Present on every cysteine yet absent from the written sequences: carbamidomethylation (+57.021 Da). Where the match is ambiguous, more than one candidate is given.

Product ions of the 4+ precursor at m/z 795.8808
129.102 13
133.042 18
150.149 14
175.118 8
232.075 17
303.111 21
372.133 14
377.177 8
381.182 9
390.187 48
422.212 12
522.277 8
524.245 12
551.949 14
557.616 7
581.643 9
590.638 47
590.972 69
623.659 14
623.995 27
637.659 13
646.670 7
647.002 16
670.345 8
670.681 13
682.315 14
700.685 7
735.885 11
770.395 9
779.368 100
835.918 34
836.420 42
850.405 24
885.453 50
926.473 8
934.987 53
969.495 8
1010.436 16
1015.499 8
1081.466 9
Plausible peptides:
* KCPPGFGVAKPGTATSNVVCAACAPGTFSDR (confidence 90%)
Elemental formula: C135H214N40O43S3
Explained intensity: 80%
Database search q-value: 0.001
Taxon: Equus caballus
Peak labels:
133.042 → imm(C(cam))
175.118 → y1
232.075 → internal CA
303.111 → internal CAA
377.177 → y3
381.182 → y7-H2O++
390.187 → y7++
422.212 → b8++
524.245 → y4
557.616 → b17+++
590.638 → b18+++
590.972 → b18+++ isotope
623.659 → b19+++
623.995 → b19+++ isotope
682.315 → y6
700.685 → b21+++
779.368 → y7
835.918 → b17++
836.420 → b17++ isotope
850.405 → y8
885.453 → b18++
926.473 → b19-NH3++
934.987 → b19++
1010.436 → y9
1081.466 → y10

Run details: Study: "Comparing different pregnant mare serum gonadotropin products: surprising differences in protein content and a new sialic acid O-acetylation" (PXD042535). organism=Equus caballus. Conditions of this sample: material: pregnant mare serum gonadotropin product; product: company C. Digest: trypsin. The instrument was Q Exactive.